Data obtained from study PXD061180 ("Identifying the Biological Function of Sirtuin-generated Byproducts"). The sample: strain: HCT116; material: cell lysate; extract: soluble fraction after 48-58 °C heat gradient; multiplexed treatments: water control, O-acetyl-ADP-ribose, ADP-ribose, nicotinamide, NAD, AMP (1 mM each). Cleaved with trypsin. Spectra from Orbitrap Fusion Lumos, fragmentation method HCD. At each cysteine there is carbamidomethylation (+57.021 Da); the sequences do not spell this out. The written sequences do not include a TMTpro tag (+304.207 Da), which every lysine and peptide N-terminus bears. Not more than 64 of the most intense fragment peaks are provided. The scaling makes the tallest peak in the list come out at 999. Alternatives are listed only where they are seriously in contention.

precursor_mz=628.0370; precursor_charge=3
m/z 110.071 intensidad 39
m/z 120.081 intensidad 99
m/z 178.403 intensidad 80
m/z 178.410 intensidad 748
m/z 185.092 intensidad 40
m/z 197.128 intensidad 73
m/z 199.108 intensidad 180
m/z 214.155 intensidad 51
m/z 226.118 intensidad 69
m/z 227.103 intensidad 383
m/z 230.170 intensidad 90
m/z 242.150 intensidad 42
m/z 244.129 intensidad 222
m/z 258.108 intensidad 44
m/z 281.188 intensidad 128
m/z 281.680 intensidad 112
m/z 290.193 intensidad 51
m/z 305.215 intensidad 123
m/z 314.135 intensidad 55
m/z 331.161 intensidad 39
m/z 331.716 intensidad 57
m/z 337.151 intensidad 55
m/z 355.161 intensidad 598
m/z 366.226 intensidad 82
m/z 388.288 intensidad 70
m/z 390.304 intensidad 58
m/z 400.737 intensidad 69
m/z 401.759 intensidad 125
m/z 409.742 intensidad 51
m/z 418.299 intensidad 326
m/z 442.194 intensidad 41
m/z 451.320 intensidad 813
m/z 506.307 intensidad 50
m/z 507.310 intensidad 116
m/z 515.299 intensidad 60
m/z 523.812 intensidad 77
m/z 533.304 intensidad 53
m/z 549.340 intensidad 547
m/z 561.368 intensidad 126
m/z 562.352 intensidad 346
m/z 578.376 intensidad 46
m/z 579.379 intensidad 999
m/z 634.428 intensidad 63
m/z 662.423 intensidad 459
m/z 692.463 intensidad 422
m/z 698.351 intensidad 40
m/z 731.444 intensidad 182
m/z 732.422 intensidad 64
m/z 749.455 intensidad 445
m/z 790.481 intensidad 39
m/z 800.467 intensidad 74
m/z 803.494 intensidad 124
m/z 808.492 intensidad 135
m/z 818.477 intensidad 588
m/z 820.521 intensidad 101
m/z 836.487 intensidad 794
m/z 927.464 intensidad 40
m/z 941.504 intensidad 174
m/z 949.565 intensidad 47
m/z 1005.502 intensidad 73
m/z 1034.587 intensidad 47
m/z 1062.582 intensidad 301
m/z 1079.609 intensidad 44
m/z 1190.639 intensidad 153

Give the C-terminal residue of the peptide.
Residue: lysine (K).

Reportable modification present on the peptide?
Nope.

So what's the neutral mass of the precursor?
1881.089 Da, where the mass equals 3 times (m/z − 1.00728).

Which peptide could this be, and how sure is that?
LMLSSPEQIQK - 99%

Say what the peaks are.
int SP at 185.092, int PE-CO at 199.108, int QI-CO at 214.155, int PE at 227.103, int QI at 242.150, int EQ at 258.108, y2-NH3 2+ at 281.680, y2 2+ at 290.193, whole tag at 305.215, int SPE at 314.135, int PEQ-H2O at 337.151, int PEQ at 355.161, a1 at 390.304, b1 at 418.299, int SPEQ at 442.194, y1 at 451.320, y6-NH3 2+ at 515.299, y6 2+ at 523.812, b2 at 549.340, y2-H2O at 561.368, y2-NH3 at 562.352, y2 at 579.379, a3 at 634.428, b3 at 662.423, y3 at 692.463, b4-H2O at 731.444, b4 at 749.455, y4-NH3 at 803.494, a5 at 808.492, b5-H2O at 818.477, y4 at 820.521, b5 at 836.487, y5 at 949.565, a7 at 1034.587, b7 at 1062.582, b8 at 1190.639

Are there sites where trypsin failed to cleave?
It has none.

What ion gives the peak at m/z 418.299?
The annotation at m/z 418.299 is b1, which stands for the first residue (L), charge 1+.

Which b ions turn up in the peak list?
b1, b2, b3, b4, b5, b7 and b8.